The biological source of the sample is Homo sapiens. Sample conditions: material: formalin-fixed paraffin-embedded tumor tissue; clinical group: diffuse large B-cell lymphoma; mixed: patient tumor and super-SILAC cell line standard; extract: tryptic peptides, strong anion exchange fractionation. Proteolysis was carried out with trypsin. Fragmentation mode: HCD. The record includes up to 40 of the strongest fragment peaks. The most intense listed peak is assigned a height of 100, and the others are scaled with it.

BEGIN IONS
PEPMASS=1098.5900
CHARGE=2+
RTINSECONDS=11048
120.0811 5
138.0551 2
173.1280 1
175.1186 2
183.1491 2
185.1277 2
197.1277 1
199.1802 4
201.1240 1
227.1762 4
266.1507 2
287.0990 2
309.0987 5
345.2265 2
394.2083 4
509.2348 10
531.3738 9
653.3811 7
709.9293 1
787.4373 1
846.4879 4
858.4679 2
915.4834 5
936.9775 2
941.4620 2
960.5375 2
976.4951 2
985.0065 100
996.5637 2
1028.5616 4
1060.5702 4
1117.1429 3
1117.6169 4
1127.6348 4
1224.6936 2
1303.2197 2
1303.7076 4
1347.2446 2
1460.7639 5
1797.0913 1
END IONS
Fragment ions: 175.1186 is y1 +R, 345.2265 is y3 +AV, 787.4373 is y7, 858.4679 is y8 +A, 915.4834 is y9 +G, 1028.5616 is y10 +L, 1127.6348 is y11 +V, 1460.7639 is y14 +GFE, 985.0065 is y19²⁺, 227.1762 is b2 +LL, 976.4951 is y19-NH3²⁺, 199.1802 is a2, 266.1507 is int(PPA), 394.2083 is int(PPAQ), 509.2348 is int(PPAQD), 120.0811 is imm(F)
Candidate peptides: {"LLPPAQDGFEVLGAAELEAVR picked at isotope +1": 0.90}
Mods: none | Formula: C99H159N25O31 | Calculated mass: 2194.1634 Da | Intensity explained: 70% | Protein's organism: Homo sapiens | Neutral mass: 2195.165 Da (M+1 peak)